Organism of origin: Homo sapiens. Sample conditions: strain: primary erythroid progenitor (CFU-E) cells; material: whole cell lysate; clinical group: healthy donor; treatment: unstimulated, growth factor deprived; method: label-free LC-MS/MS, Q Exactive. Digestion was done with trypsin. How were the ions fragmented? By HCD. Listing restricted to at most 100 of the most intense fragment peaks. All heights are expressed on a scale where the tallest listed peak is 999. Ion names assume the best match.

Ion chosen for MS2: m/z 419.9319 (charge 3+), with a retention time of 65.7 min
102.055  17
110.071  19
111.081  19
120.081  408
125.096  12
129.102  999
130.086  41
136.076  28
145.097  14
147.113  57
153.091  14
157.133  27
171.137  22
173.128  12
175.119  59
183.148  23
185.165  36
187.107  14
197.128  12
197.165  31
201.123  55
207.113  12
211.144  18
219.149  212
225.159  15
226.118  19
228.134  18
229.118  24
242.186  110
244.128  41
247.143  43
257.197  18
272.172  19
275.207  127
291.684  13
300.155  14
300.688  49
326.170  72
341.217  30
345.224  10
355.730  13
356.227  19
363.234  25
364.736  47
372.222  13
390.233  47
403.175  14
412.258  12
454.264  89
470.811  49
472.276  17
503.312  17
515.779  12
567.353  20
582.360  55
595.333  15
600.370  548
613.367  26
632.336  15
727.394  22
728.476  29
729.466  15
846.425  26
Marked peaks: 147.11 is y1 | 275.21 is y2 | 390.23 is y3 | 503.31 is y4 | 600.37 is y5 | 300.69 is y5²⁺ | 364.74 is y6²⁺ | 470.81 is y8²⁺ | 363.23 is y9³⁺ | 129.10 is y1-H2O | 130.09 is y1-NH3 | 257.20 is y2-H2O | 372.22 is y3-H2O | 187.11 is y3-NH3²⁺ | 582.36 is y5-H2O | 291.68 is y5-H2O²⁺ | 355.73 is y6-H2O²⁺ | 356.23 is y6-NH3²⁺ | 326.17 is int(PID) | 454.26 is int(KPID) | 120.08 is imm(F)
Possible identities:
1) [+42.0106]-KFVIKPIDKK: 85%
Mods: acetylation on the N-terminus
Elemental formula: C61H104N14O14
Precursor error: -9.3 ppm
Observed mass: 1256.774 Da
Residues whose order the peaks leave open: V3-I4